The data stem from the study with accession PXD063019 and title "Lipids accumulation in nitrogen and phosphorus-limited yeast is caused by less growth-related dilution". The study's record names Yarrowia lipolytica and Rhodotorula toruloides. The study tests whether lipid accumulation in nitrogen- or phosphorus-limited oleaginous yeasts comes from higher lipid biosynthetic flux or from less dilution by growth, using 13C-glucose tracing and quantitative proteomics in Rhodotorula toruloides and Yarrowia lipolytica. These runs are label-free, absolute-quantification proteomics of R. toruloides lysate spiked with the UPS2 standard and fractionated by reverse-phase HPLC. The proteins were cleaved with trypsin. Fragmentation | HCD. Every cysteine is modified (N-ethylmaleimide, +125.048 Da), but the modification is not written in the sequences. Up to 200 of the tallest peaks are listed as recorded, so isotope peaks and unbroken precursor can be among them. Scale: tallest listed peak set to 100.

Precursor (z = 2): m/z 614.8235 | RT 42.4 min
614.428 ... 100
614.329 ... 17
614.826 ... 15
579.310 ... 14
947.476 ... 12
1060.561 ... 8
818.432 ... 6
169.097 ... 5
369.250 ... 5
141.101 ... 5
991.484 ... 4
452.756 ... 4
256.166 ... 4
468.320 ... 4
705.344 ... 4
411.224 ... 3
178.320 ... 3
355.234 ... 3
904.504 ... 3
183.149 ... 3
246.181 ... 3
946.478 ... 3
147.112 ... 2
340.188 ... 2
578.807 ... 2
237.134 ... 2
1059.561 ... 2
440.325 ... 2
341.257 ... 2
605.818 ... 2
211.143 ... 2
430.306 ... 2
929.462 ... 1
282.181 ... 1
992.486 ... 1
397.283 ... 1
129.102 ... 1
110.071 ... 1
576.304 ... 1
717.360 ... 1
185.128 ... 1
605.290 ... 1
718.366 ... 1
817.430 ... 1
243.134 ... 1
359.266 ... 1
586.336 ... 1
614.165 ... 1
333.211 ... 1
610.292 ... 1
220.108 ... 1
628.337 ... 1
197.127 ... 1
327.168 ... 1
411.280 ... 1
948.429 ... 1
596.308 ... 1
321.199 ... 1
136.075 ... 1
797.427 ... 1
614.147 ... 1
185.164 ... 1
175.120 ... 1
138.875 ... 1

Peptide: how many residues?
Length: 11 residues.

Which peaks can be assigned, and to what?
147.11 = y1 +K | 246.18 = y2 +V | 333.21 = y3 +S | 576.30 = y5 +NE | 705.34 = y6 +E | 818.43 = y7 +L | 947.48 = y8 +E | 1060.56 = y9 +I | 579.31 = y10^2+ +P | 169.10 = b2 +AP | 282.18 = b3 +I | 411.22 = b4 +E | 129.10 = y1-H2O | 929.46 = y8-H2O | 141.10 = a2 | 605.82 = prec-H2O^2+ | 614.83 = prec^2+ | 183.15 = int PI-CO | 211.14 = int PI | 243.13 = int IE | 340.19 = int PIE

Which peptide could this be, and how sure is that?
1) APIELENESVK	confident

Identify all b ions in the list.
b2, b3 and b4.

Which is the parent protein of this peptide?
RHTO0S27e01244g1_1 (RHTO0S_27e01244g, A0A061BJC4, Rhodotorula toruloides), residues 341 to 351 (other genes whose proteins hold it: 2).

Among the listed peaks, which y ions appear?
y1, y2, y3, y5, y6, y7, y8, y9 and y10.

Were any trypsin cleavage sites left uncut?
Count: 0.